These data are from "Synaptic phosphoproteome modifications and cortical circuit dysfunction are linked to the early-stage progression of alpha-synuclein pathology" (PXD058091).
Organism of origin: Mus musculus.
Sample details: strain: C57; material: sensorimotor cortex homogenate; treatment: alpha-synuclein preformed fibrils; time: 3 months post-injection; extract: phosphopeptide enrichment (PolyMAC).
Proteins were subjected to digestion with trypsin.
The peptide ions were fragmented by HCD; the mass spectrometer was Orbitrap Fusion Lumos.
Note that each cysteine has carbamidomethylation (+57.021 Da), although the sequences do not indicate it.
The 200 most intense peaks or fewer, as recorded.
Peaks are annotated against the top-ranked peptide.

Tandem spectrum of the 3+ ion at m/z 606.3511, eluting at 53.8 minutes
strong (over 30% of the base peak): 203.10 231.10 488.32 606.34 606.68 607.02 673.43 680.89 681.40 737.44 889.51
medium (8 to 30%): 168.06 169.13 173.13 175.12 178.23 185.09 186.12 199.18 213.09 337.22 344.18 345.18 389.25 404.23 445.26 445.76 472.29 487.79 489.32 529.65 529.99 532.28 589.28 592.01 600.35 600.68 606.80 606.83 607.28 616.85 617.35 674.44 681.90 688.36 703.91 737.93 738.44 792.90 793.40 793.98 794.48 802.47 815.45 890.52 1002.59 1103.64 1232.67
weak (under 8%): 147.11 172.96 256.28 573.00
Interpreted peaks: y1 +R 175.12 | y3 +TL 389.25 | y4 +V 488.32 | y6 +GK 673.43 | y6++ 337.22 | y7 +E 802.47 | y8 +S 889.51 | y8++ 445.26 | y9 +I 1002.59 | y10 +T 1103.64 | y11 +E 1232.67 | y11++ 616.85 | y12++ +K 680.89 | y13++ +L 737.44 | y14++ +L 793.98 | y14+++ 529.65 | b2 +TE 231.10 | b3 +L 344.18 | b7 815.45 | y3-H2O++ 186.12 | b2-H2O 213.09 | a2 203.10 | prec-H2O+++ 600.35 | b3 iso1 345.18 | y4 iso1 489.32 | prec-H2O+++ iso1 600.68 | y11++ iso1 617.35 | y6 iso1 674.44 | y12++ iso1 681.40 | y12++ iso2 681.90 | y13++ iso1 737.93 | y13++ iso2 738.44 | y14++ iso1 794.48
ID: TELLKETISEGKVTLR
Match confidence: secure
Runners-up: none found
Modifications: none
Calculated monoisotopic mass: 1816.0306 Da
Mass error: +0.5 ppm
Backbone bonds with an ion: 12 of 15
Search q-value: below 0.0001
From protein: Myelin-oligodendrocyte glycoprotein (Mog, Q61885)
Location: 97-112
Species: Mus musculus
Precursor neutral mass: 1816.031 Da